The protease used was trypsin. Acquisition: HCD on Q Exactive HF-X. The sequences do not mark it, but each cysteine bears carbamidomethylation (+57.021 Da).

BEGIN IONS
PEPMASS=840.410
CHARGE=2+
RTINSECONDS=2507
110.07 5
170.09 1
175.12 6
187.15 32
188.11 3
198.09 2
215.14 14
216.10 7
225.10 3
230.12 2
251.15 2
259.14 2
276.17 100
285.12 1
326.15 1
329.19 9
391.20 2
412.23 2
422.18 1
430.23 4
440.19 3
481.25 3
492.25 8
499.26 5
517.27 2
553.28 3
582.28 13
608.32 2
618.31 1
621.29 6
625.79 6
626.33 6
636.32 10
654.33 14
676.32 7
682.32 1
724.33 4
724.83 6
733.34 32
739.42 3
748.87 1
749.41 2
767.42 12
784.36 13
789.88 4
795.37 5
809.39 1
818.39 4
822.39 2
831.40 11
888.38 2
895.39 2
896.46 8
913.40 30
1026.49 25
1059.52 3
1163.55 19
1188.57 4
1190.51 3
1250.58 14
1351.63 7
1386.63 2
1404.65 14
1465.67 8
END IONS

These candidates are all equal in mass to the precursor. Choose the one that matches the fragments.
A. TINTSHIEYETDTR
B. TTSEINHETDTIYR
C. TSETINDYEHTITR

A

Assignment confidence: 0.99
What each peak is:
276.17  y2
187.15  a2
733.34  y12^2+
913.40  y7
1026.49  y8
1163.55  y9
654.33  b6
1250.58  y10
1404.65  b12
215.14  b2
784.36  y6
582.28  y9^2+
767.42  b7
831.40  parent-H2O^2+
636.32  b6-H2O
329.19  b3
492.25  y4
1465.67  y12
896.46  b8
676.32  y11^2+
216.10  NT internal
1351.63  y11
626.33  a6
724.83  y12-NH3^2+
621.29  y5
175.12  y1
625.79  y10^2+
499.26  b5-H2O
110.07  H immonium
724.33  y12-H2O^2+
430.23  b4
789.88  y13^2+
1188.57  b10
1059.52  b9
440.19  NTSH internal
225.10  SH internal
188.11  NT-CO internal
739.42  a7
895.39  y7-H2O
198.09  NT-H2O internal
412.23  b4-H2O
259.14  y2-NH3
1386.63  b12-H2O
749.41  b7-H2O
391.20  y3
517.27  b5
251.15  HI internal
326.15  TSH internal